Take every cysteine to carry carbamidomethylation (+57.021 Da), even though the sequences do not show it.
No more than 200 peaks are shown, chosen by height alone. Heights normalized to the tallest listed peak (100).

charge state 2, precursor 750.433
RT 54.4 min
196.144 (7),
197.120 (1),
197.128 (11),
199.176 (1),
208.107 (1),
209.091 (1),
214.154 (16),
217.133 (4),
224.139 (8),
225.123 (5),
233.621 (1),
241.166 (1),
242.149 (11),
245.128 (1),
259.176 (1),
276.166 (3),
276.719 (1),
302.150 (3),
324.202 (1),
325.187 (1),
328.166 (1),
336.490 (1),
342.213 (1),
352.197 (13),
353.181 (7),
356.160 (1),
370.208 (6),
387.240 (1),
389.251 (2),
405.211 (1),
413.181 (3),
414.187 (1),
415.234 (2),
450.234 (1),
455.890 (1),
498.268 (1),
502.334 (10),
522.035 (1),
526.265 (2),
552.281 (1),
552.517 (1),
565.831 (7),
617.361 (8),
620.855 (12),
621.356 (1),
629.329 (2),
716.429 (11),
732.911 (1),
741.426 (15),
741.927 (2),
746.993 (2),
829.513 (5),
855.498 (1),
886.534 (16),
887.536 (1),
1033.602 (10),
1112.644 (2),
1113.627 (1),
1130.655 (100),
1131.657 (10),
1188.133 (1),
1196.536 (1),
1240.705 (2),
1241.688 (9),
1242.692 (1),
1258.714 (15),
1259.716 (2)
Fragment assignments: 276.166 y2 +TR, 389.251 y3 +L, 502.334 y4 +L, 617.361 y5 +D, 716.429 y6 +V, 829.513 y7 +L, 886.534 y8 +G, 1033.602 y9 +F, 1130.655 y10 +P, 565.831 y10++, 1258.714 y11 +Q, 242.149 b2 +QI, 370.208 b3 +Q, 1112.644 y10-H2O, 1113.627 y10-NH3, 1240.705 y11-H2O, 1241.688 y11-NH3, 620.855 y11-H2O++, 224.139 b2-H2O, 225.123 b2-NH3, 352.197 b3-H2O, 353.181 b3-NH3, 450.234 b4-NH3, 214.154 a2, 342.213 a3, 741.426 prec-H2O++, 217.133 internal PF-CO, 245.128 internal PF, 302.150 internal PFG, 415.234 internal PFGL, 629.329 internal PFGLVD, 621.356 y11-H2O++ iso1, 741.927 prec-H2O++ iso1, 887.536 y8 iso1, 1131.657 y10 iso1, 1242.692 y11-NH3 iso1, 1259.716 y11 iso1
Peptide: QIQPFGLVDLLTR
Match probability: 99%
Monoisotopic mass: 1498.8508 Da | Matched intensity: 87% | Bond coverage: 10 of 12 | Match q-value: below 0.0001 | From protein: UDP-glucose-glycoprotein glucosyltransferase-like protein (CTHT_0048990, G0SB58) | Organism: Chaetomium thermophilum | Neutral mass: 1498.851 Da | Stretches of unproven order: Q1-I2, T12-R13

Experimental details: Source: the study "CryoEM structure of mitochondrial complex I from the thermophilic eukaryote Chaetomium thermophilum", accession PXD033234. The analysed material came from Thermochaetoides thermophila. The sample: material: purified mitochondrial complex I. For digestion, trypsin was used. Acquired on Orbitrap Fusion Lumos with HCD.